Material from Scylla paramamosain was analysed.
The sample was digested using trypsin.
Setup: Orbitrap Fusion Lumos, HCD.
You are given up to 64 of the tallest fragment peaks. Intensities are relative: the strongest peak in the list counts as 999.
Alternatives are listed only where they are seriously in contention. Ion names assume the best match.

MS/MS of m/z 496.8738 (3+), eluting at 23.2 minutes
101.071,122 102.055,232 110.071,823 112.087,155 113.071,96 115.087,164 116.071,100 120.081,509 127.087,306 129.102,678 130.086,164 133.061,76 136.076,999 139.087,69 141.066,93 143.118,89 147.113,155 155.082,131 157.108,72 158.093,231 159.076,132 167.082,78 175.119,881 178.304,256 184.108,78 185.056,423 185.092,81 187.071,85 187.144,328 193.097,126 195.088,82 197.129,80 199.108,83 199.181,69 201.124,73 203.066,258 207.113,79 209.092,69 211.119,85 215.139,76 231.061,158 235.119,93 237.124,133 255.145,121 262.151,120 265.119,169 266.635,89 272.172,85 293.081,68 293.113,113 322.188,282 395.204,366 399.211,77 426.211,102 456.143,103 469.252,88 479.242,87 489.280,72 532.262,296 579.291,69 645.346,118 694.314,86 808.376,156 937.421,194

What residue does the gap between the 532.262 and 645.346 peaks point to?
Observed difference: 113.084. Matching residue: leucine or isoleucine (L/I). Residue mass: 113.084.

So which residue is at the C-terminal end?
Arginine [R].

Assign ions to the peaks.
175.119: y1, 395.204: y3, 532.262: y4, 266.635: y4(2+), 645.346: y5, 808.376: y6, 937.421: y7, 231.061: b2, 157.108: y1-H2O, 158.093: y1-NH3, 203.066: a2, 456.143: internal-YEM[+31.9898], 102.055: immonium E, 110.071: immonium H, 112.087: immonium R-NH3, 136.076: immonium Y

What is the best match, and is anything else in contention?
1) DDGTYEM[+31.9898]IHGYR 0.90